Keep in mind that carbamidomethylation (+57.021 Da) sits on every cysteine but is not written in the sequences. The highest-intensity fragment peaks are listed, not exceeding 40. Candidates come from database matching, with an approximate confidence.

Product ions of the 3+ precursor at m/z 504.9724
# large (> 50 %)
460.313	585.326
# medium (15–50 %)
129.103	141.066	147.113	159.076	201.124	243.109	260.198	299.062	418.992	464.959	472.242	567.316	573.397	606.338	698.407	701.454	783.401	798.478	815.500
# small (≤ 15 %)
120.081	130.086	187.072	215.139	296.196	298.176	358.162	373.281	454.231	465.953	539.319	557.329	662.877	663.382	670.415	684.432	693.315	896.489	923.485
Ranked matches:
* KVEDLLNQISLLK (99%)
Error: +2.0 ppm
Intensity explained: 67%
Taxon: Homo sapiens
Precursor neutral mass: 1511.895 Da
Peak identities: y1-H2O+ = 129.10 | y1-NH3+ = 130.09 | y1+ = 147.11 | IS internal = 201.12 | NQ internal = 243.11 | y2+ = 260.20 | EDL internal = 358.16 | y3+ = 373.28 | b4-H2O+ = 454.23 | y4+ = 460.31 | b4+ = 472.24 | a5+ = 557.33 | b5-H2O+ = 567.32 | y5+ = 573.40 | b5+ = 585.33 | a6+ = 670.42 | y6-NH3+ = 684.43 | b6+ = 698.41 | y6+ = 701.45 | y7-NH3+ = 798.48 | y7+ = 815.50 | b8-NH3+ = 923.49

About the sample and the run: Origin (species): Homo sapiens. Peptides were produced with trypsin as the protease. Method used for fragmentation: HCD.